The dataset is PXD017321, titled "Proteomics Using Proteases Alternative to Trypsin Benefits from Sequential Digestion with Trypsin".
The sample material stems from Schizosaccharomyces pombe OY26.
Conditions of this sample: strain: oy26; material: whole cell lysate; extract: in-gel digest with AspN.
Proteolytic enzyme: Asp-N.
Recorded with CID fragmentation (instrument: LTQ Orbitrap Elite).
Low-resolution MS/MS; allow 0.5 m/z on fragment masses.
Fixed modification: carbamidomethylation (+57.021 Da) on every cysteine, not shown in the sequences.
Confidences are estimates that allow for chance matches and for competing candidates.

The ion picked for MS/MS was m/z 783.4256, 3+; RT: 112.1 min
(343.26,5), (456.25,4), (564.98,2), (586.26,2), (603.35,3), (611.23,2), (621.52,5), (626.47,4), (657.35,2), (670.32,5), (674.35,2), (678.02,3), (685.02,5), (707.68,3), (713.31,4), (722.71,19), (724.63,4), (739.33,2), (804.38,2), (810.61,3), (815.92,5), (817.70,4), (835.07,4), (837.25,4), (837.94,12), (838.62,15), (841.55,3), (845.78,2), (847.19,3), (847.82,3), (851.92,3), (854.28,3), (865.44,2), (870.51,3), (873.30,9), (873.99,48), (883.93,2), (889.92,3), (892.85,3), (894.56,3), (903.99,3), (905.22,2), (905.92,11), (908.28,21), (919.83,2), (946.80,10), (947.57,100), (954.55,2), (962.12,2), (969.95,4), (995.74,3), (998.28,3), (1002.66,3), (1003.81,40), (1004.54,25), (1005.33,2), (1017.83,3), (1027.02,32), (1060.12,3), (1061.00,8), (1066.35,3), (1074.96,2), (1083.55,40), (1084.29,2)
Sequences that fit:
1. DNILFAINNLSQLNFNEKLK [highly likely]
Formula: C106H170N28O32 | Calculated mass: 2347.2536 Da | Explained intensity: 18% | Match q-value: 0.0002 | Measured neutral mass: 2347.255 Da | Residues the ladder does not order: D1-N2, I7-N8, N9-K20
Assignments: 724.63 [y12 2+]; 837.94 [y14 2+]; 946.80 [y16 2+]; 1003.81 [y17 2+]; 1060.12 [y18 2+]; 343.26 [b3]; 456.25 [b4]; 603.35 [b5]; 674.35 [b6]; 586.26 [b5-NH3]; 657.35 [b6-NH3]; 873.30 [y15 2+ or a8]